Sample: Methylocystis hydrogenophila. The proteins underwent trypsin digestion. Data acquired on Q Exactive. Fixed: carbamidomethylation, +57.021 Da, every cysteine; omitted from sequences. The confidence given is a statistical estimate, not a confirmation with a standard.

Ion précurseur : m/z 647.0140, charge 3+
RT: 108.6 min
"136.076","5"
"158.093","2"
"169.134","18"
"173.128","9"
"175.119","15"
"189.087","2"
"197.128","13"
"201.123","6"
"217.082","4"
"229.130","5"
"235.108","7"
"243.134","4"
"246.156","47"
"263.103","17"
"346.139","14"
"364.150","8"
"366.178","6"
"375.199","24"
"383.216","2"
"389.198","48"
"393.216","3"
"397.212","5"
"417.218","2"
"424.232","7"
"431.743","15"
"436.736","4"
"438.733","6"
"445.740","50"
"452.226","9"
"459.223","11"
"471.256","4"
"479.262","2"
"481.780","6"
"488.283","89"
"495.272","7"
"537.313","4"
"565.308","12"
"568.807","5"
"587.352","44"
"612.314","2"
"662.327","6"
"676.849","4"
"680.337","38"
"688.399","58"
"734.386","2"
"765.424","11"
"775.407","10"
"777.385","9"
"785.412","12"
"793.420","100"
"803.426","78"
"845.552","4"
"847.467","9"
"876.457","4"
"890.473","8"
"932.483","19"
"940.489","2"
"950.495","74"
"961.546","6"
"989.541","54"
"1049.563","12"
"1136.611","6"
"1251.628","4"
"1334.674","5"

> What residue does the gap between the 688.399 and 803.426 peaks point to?
They sit 115.027 apart, and that matches aspartate (D) (residue mass 115.027).

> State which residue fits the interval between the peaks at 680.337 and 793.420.
The gap comes to 113.083. The residue that fits is leucine or isoleucine (L/I), residue mass 113.084.

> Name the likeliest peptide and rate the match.
1. GGSIHLDLPVFDTVLEAR: almost certain

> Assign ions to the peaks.
158.093 is y(1)-NH3, 169.134 is internal-PV-CO, 173.128 is internal-SI-CO, 175.119 is y(1), 189.087 is internal-DT-CO, 197.128 is internal-PV, 201.123 is internal-SI, 217.082 is internal-DT, 229.130 is y(2)-NH3, 235.108 is internal-FD-CO, 243.134 is internal-LE, 246.156 is y(2), 263.103 is internal-FD, 346.139 is internal-FDT-H2O, 364.150 is internal-FDT, 366.178 is internal-HLD, 375.199 is y(3), 397.212 is b(8)++, 424.232 is a(5), 436.736 is b(9)-H2O++, 445.740 is b(9)++, 452.226 is b(5), 459.223 is internal-PVFD, 471.256 is y(4)-NH3, 479.262 is internal-IHLD, 488.283 is y(4), 495.272 is b(10)++, 537.313 is a(6), 565.308 is b(6), 568.807 is b(11)++, 587.352 is y(5), 662.327 is b(7)-H2O, 676.849 is b(13)++, 680.337 is b(7), 688.399 is y(6), 765.424 is a(8), 775.407 is b(8)-H2O, 785.412 is y(7)-H2O, 793.420 is b(8), 803.426 is y(7), 890.473 is b(9), 932.483 is y(8)-H2O, 950.495 is y(8), 961.546 is a(10), 989.541 is b(10), 1049.563 is y(9), 1136.611 is b(11), 1251.628 is b(12), 1334.674 is b(13)-H2O

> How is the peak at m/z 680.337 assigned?
The ion observed at m/z 680.337 is b(7). It represents the first 7 residues (GGSIHLD), charge 1+.

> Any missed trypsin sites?
Zero.

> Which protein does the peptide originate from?
Succinate--CoA ligase [ADP-forming] subunit alpha (sucD, A0ABX6EH65, Methylocystis rosea), residues 44 to 61.